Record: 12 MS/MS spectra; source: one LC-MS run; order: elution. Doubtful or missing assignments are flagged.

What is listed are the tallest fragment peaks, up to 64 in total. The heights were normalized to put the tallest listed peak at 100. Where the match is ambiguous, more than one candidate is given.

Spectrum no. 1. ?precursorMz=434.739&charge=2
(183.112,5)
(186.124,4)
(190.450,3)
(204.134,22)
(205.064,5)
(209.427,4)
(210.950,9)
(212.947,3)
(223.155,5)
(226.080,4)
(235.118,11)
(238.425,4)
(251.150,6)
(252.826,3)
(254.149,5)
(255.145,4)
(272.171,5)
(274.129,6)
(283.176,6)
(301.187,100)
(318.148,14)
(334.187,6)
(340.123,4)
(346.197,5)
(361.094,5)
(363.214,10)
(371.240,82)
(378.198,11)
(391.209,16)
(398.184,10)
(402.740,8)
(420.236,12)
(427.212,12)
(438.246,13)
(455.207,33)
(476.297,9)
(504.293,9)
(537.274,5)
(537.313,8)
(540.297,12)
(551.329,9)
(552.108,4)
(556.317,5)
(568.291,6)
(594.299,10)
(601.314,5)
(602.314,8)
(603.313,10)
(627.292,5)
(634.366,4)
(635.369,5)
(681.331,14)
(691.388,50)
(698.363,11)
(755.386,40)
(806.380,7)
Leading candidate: LGM[Oxidation]LHPGK
Assignment confidence: secure
Not ruled out: none
Chemical formula: C38H65N11O10S; Observed mass: 867.463 Da
What each peak is: 204.134 (y(2) +GK), 301.187 (y(3) +P), 438.246 (y(4) +H), 551.329 (y(5) +L), 698.363 (y(6) +M[Oxidation]), 755.386 (y(7) +G), 378.198 (y(7)^2+), 318.148 (b(3) +LGM[Oxidation]), 568.291 (b(5) +LH), 186.124 (y(2)-H2O), 283.176 (y(3)-H2O), 420.236 (y(4)-H2O), 634.366 (y(6)-CH4SO), 691.388 (y(7)-CH4SO), 346.197 (y(7)-CH4SO^2+), 254.149 (b(3)-CH4SO), 504.293 (b(5)-CH4SO), 540.297 (a(5)), 402.740 (p-CH4SO^2+), 398.184 (int. M[Oxidation]LH), 455.207 (int. GM[Oxidation]LH)

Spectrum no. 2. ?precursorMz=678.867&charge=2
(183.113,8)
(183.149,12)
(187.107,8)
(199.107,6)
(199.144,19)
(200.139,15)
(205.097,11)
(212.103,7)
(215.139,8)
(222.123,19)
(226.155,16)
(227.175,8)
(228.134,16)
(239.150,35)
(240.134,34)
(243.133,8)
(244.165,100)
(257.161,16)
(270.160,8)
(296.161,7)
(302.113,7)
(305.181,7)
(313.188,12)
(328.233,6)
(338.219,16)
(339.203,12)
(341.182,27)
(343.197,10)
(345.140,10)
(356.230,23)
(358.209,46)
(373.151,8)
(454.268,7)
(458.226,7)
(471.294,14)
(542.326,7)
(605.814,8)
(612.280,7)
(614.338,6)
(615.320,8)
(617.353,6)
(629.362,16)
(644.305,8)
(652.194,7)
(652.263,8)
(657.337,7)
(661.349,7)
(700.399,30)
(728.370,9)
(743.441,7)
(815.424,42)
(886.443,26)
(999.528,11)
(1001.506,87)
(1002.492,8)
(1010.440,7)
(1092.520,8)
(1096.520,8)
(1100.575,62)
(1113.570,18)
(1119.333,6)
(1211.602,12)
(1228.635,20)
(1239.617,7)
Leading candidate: KQVWDASAINPK
Assignment confidence: secure
Not ruled out: none
Chemical formula: C61H97N17O18; Observed mass: 1355.719 Da
What each peak is: 244.165 (y(2) +PK), 358.209 (y(3) +N), 471.294 (y(4) +I), 542.326 (y(5) +A), 629.362 (y(6) +S), 700.399 (y(7) +A), 815.424 (y(8) +D), 1001.506 (y(9) +W), 1100.575 (y(10) +V), 1228.635 (y(11) +Q), 257.161 (b(2) +KQ), 356.230 (b(3) +V), 657.337 (b(5) +WD), 728.370 (b(6) +A), 886.443 (b(8) +SA), 999.528 (b(9) +I), 1113.570 (b(10) +N), 605.814 (b(11)^2+ +P), 226.155 (y(2)-H2O), 341.182 (y(3)-NH3), 454.268 (y(4)-NH3), 1211.602 (y(11)-NH3), 239.150 (b(2)-H2O), 240.134 (b(2)-NH3), 338.219 (b(3)-H2O), 339.203 (b(3)-NH3), 328.233 (a(3)), 200.139 (int. QV-CO), 212.103 (int. NP), 228.134 (int. QV), 302.113 (int. WD), 343.197 (int. ASAI), 345.140 (int. DASA), 373.151 (int. WDA)

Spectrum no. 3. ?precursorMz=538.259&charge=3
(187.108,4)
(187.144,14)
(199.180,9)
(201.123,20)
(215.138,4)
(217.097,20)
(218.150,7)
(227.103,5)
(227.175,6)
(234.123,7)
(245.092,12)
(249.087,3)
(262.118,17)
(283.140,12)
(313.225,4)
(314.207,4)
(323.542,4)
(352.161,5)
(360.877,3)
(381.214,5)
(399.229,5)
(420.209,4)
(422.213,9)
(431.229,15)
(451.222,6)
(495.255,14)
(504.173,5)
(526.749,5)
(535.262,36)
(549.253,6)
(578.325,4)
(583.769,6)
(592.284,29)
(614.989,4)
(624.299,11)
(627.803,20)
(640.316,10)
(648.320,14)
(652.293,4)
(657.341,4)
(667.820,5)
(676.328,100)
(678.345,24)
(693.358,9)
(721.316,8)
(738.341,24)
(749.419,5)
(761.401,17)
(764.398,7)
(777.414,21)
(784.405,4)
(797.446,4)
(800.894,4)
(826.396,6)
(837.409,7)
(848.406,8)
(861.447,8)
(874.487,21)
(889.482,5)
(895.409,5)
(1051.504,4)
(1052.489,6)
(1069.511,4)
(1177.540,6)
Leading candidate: FNPANPEWPNRDR
Assignment confidence: secure
Not ruled out: none
Chemical formula: C71H101N23O21; Observed mass: 1611.755 Da
What each peak is: 657.341 (y(5)), 422.213 (y(6)^2+ +W), 1069.511 (y(8) +PE), 535.262 (y(8)^2+), 592.284 (y(9)^2+ +N), 627.803 (y(10)^2+ +A), 676.328 (y(11)^2+ +P), 451.222 (y(11)^3+), 262.118 (b(2) +FN), 640.316 (y(5)-NH3), 826.396 (y(6)-NH3), 1051.504 (y(8)-H2O), 1052.489 (y(8)-NH3), 526.749 (y(8)-NH3^2+), 583.769 (y(9)-NH3^2+), 667.820 (y(11)-NH3^2+), 245.092 (b(2)-NH3), 234.123 (a(2)), 227.103 (int. PE), 283.140 (int. NPA)
Probable second peptide in the scan: KLASYDVVNEGGYAK, charge 3, m/z 538.61; its peaks: 218.150 (y(2)), 313.225 (b(3)), 381.214 (y(3)), 495.255 (y(5)), 624.299 (y(6)), 678.345 (b(6)), 738.341 (y(7)), 777.414 (b(7)), 837.409 (y(8))

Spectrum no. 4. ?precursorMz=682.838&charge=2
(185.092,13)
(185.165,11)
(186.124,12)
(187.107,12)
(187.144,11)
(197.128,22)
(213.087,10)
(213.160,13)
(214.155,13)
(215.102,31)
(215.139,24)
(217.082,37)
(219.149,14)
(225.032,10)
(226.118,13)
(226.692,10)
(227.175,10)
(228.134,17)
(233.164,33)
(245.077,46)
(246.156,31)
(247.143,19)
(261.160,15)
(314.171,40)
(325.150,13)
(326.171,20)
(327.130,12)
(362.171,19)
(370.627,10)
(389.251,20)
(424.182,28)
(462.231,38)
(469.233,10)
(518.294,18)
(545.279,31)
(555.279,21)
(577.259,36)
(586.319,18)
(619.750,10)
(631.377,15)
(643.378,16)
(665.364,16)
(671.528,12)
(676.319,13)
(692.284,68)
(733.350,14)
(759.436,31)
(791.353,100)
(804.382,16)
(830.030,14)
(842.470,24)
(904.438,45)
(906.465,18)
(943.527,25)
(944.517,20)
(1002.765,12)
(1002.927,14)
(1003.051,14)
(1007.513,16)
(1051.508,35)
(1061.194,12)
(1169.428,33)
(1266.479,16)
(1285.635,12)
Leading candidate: DELTM[Oxidation]QIETLR
Assignment confidence: probable
Not ruled out: none
Chemical formula: C56H97N15O22S; Observed mass: 1363.661 Da
What each peak is: 389.251 (y(3) +TLR), 518.294 (y(4) +E), 631.377 (y(5) +I), 759.436 (y(6) +Q), 906.465 (y(7) +M[Oxidation]), 1007.513 (y(8) +T), 245.077 (b(2) +DE), 842.470 (y(7)-CH4SO), 943.527 (y(8)-CH4SO), 217.082 (a(2))

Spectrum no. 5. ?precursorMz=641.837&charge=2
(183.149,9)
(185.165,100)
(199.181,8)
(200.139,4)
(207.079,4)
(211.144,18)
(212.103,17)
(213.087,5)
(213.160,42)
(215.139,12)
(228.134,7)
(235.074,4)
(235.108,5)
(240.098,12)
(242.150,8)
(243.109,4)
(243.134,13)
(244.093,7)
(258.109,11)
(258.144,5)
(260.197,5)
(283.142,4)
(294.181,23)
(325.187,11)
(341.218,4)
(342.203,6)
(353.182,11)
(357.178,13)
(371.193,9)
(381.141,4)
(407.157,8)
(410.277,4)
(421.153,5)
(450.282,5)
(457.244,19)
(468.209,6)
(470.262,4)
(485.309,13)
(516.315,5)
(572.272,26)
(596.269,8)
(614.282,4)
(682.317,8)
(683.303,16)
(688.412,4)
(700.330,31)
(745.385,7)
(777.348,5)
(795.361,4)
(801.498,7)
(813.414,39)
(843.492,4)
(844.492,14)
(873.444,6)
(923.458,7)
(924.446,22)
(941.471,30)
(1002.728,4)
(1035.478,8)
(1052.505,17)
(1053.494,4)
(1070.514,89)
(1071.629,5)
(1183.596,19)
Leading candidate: VLEQLQDYFK
Assignment confidence: secure
Not ruled out: none
Chemical formula: C60H91N13O18; Observed mass: 1281.659 Da
What each peak is: 294.181 (y(2) +FK), 457.244 (y(3) +Y), 572.272 (y(4) +D), 700.330 (y(5) +Q), 813.414 (y(6) +L), 941.471 (y(7) +Q), 1070.514 (y(8) +E), 1183.596 (y(9) +L), 213.160 (b(2) +VL), 342.203 (b(3) +E), 470.262 (b(4) +Q), 682.317 (y(5)-H2O), 683.303 (y(5)-NH3), 923.458 (y(7)-H2O), 924.446 (y(7)-NH3), 1052.505 (y(8)-H2O), 1053.494 (y(8)-NH3), 185.165 (a(2)), 215.139 (int. LE-CO), 240.098 (int. EQ-H2O), 242.150 (int. QL), 243.134 (int. LE), 244.093 (int. QD), 258.109 (int. EQ), 353.182 (int. LEQ-H2O), 357.178 (int. LQD), 371.193 (int. LEQ), 407.157 (int. QDY)

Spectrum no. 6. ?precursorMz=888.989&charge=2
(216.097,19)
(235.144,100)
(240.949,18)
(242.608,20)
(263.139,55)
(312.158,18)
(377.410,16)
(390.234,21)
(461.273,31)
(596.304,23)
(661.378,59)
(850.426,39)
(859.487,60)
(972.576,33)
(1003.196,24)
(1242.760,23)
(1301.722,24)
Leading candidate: VYVNTDLIGVEIAGSVK
Assignment confidence: probable
Not ruled out: none
Chemical formula: C80H133N19O26; Observed mass: 1775.963 Da
What each peak is: 390.234 (y(4)), 461.273 (y(5) +A), 859.487 (y(9)), 972.576 (y(10) +I), 1301.722 (y(13) +TDL), 263.139 (b(2) +VY), 235.144 (a(2)), 216.097 (int. NT)

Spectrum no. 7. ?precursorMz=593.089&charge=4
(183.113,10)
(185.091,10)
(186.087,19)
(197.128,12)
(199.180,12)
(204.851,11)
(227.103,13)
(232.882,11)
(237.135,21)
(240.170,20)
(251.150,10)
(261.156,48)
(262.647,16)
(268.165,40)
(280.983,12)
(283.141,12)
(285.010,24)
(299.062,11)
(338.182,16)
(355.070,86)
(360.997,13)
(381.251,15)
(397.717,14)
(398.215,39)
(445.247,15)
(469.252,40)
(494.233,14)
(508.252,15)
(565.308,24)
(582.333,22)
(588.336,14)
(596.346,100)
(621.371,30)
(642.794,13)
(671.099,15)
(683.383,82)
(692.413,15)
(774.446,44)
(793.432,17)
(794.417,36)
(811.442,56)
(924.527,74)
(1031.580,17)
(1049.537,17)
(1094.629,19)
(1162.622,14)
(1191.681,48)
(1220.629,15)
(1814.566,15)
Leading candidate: LGITVHIANGTTPGILQTIAHGGK
Assignment confidence: probable
Not ruled out: none
Chemical formula: C105H177N31O31; Observed mass: 2368.327 Da
What each peak is: 261.156 (y(3) +GGK), 398.215 (y(4) +H), 469.252 (y(5) +A), 582.333 (y(6) +I), 683.383 (y(7) +T), 811.442 (y(8) +Q), 924.527 (y(9) +L), 1094.629 (y(11) +GI), 1191.681 (y(12) +P), 596.346 (y(12)^2+), 621.371 (b(6)), 565.308 (y(6)-NH3), 793.432 (y(8)-H2O), 794.417 (y(8)-NH3), 186.087 (int. AN), 237.135 (int. VH), 251.150 (int. HI), 268.165 (int. PGI), 338.182 (int. TVH), 381.251 (int. PGIL)

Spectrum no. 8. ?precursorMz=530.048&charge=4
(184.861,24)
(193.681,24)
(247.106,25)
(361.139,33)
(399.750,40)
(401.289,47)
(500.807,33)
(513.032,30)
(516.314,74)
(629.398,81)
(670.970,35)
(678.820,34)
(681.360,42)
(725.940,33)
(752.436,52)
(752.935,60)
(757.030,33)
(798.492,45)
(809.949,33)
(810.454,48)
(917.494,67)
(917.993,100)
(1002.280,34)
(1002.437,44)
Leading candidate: IGLNTDFTNRDKLIDLLR
Assignment confidence: probable
Not ruled out: none
Chemical formula: C93H157N27O29; Observed mass: 2116.163 Da
What each peak is: 401.289 (y(3) +LLR), 516.314 (y(4) +D), 629.398 (y(5) +I), 752.436 (y(12)^2+), 809.949 (y(13)^2+ +D), 917.494 (y(15)^2+ +NT), 752.935 (y(12)^2+ M+1), 810.454 (y(13)^2+ M+1), 917.993 (y(15)^2+ M+1)

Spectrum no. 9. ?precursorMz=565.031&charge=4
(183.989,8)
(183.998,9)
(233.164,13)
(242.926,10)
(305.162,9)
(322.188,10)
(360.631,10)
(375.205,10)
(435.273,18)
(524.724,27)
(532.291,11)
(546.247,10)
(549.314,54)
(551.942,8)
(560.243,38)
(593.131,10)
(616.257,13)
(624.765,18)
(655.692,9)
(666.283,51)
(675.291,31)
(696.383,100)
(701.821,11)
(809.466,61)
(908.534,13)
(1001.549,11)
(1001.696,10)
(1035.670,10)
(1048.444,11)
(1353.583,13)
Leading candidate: IATGHHSDDNAETVLFNLFR
Assignment confidence: probable
Not ruled out: none
Chemical formula: C99H149N29O32; Observed mass: 2256.095 Da
What each peak is: 322.188 (y(2) +FR), 435.273 (y(3) +L), 549.314 (y(4) +N), 696.383 (y(5) +F), 809.466 (y(6) +L), 908.534 (y(7) +V), 1048.444 (b(10)), 524.724 (b(10)^2+), 560.243 (b(11)^2+ +A), 624.765 (b(12)^2+ +E), 675.291 (b(13)^2+ +T), 305.162 (y(2)-NH3), 532.291 (y(4)-NH3), 616.257 (b(12)-NH3^2+), 666.283 (b(13)-H2O^2+), 375.205 (int. LFN)

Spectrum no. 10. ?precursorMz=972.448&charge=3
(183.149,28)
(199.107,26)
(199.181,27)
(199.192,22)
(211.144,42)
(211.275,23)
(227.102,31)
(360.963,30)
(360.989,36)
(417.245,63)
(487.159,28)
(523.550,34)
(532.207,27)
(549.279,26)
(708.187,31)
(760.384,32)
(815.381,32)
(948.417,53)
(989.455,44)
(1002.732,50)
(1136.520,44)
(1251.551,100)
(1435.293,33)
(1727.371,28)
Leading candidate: YVDGFEPLVPETGM[Oxidation]IDFNDVEDLER
Assignment confidence: probable
Not ruled out: none
Chemical formula: C129H191N29O46S; Observed mass: 2914.322 Da
What each peak is: 417.245 (y(3) +LER), 760.384 (y(6) +VED), 989.455 (y(8) +ND), 1136.520 (y(9) +F), 1251.551 (y(10) +D), 948.417 (y(16)^2+), 532.207 (int. PETGM[Oxidation])

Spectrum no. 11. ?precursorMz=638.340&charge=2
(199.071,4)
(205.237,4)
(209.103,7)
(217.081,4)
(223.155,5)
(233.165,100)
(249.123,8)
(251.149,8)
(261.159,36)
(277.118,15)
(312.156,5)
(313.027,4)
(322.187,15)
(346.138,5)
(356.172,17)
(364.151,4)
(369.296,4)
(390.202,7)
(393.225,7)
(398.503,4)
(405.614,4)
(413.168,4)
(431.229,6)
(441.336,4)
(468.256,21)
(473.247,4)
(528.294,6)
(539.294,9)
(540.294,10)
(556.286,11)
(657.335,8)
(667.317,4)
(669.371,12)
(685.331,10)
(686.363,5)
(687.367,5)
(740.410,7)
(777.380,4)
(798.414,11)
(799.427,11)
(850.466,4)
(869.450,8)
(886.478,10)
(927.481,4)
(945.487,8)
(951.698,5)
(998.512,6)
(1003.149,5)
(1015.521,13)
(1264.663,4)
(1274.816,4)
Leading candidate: LFESLFAHLAGA
Assignment confidence: secure
Not ruled out: none
Chemical formula: C61H90N14O16; Observed mass: 1274.665 Da
What each peak is: 468.256 (y(5)), 539.294 (y(6) +A), 686.363 (y(7) +F), 886.478 (y(9) +SL), 1015.521 (y(10) +E), 261.159 (b(2) +LF), 390.202 (b(3) +E), 945.487 (b(8)), 473.247 (b(8)^2+), 927.481 (b(8)-H2O), 233.165 (a(2)), 199.071 (int. ES-H2O), 209.103 (int. AH), 217.081 (int. ES), 223.155 (int. HL-CO), 249.123 (int. FE-CO), 251.149 (int. HL), 277.118 (int. FE), 322.187 (int. AHL), 346.138 (int. FES-H2O), 356.172 (int. FAH), 364.151 (int. FES), 393.225 (int. AHLA)

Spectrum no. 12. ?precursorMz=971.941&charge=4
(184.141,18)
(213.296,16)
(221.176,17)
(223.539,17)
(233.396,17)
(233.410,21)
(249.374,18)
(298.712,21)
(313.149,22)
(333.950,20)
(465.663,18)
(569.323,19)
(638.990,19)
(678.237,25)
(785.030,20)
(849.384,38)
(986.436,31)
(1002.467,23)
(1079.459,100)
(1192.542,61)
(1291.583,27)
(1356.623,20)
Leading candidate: YFHSMLDQGIYLAPSQFEAM[Oxidation]FTSFAHTDEDLEK
Assignment confidence: uncertain
Not ruled out: none
Observed mass: 3883.735 Da
What each peak is: 849.384 (y(7)), 986.436 (y(8) +H), 1291.583 (y(11) +SFA), 1079.459 (b(9)), 1192.542 (b(10) +I), 313.149 (int. PSQ)

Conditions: The sample material stems from Chlorobaculum tepidum TLS. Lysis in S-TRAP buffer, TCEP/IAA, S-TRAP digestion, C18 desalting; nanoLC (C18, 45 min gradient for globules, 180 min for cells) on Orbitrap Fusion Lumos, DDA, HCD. Conditions of this sample: material: whole cell lysate; time: 40 hours post incubation. The digesting enzyme was trypsin. Peptides were fragmented with HCD.